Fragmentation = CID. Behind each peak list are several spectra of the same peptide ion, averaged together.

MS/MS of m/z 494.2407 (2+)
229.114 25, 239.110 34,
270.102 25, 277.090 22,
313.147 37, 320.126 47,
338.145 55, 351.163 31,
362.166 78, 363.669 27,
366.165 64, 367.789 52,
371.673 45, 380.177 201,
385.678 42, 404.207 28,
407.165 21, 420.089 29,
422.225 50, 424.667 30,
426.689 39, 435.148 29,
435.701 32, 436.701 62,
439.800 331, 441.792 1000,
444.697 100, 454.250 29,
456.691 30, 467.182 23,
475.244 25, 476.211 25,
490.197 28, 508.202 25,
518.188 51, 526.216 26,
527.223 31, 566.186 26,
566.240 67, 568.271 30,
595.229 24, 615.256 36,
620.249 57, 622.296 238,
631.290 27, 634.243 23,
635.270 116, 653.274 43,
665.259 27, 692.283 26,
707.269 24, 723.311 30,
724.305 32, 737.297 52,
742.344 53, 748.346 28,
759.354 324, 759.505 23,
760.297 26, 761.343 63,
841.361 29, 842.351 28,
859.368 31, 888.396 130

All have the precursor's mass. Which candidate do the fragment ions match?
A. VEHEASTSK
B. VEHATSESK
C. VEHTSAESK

Candidate A. b and y ions with a match: 11 for A, 9 for B and 9 for C.

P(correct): 99%
Assigned peaks: y7 (759.354); y6 (622.296); y7++ (380.177); y8 (888.396); b6-H2O (635.270); y8++ (444.697); b5 (566.240); b3 (366.165); internal HEA (338.145); y7-NH3 (742.344); y4 (422.225); internal HEA-H2O (320.126); y7-NH3++ (371.673); b6 (653.274); b4-H2O++ (239.110); y8-H2O++ (435.701); b8 (841.361); y4-H2O (404.207); b8 M+1 (842.351); b2 (229.114); y5-H2O (475.244); y5-NH3 (476.211); internal EHEA (467.182)